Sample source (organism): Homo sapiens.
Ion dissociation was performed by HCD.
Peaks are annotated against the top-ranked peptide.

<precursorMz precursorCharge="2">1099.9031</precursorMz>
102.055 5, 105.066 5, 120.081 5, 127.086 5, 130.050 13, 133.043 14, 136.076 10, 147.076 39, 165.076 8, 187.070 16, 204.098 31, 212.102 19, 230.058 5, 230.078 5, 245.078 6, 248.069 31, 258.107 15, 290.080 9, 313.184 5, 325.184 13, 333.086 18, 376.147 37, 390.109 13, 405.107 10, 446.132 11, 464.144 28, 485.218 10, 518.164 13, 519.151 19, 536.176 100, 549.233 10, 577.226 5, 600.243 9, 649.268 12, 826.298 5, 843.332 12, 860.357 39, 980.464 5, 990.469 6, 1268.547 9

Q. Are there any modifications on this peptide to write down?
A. Yes. Reportable: carbamidomethylation on C2, carbamidomethylation on C8 and carbamidomethylation on C15.

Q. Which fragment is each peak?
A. y1 +Q = 147.076, y2 +G = 204.098, y4 +DG = 376.147, y5 +C(cam) = 536.176, y8 +PNI = 860.357, b2 +SC(cam) = 248.069, b4 +TD = 464.144, b5 +I = 577.226, y1-NH3 = 130.050, y2-NH3 = 187.070, y5-H2O = 518.164, y5-NH3 = 519.151, y8-NH3 = 843.332, b2-H2O = 230.058, b4-H2O = 446.132, a5 = 549.233, int. NP = 212.102, int. DN = 230.078, int. DE = 245.078, int. EC(cam) = 290.080, int. C(cam)DG = 333.086, int. C(cam)DGG = 390.109, int. DEC(cam) = 405.107, int. PNIC(cam) = 485.218, int. PNIC(cam)D = 600.243, imm(E) = 102.055, imm(C(cam)) = 133.043

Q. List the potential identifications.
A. SC(cam)TDIDEC(cam)EDNPNIC(cam)DGGQ
ID confidence: secure, 99%

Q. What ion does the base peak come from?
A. What appears at m/z 536.176 is y5, namely the last 5 residues (CDGGQ), charge 1+.

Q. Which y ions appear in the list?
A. y1, y2, y4, y5 and y8.

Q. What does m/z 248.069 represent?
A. The ion observed at m/z 248.069 is b2. It represents the first 2 residues (SC), charge 1+.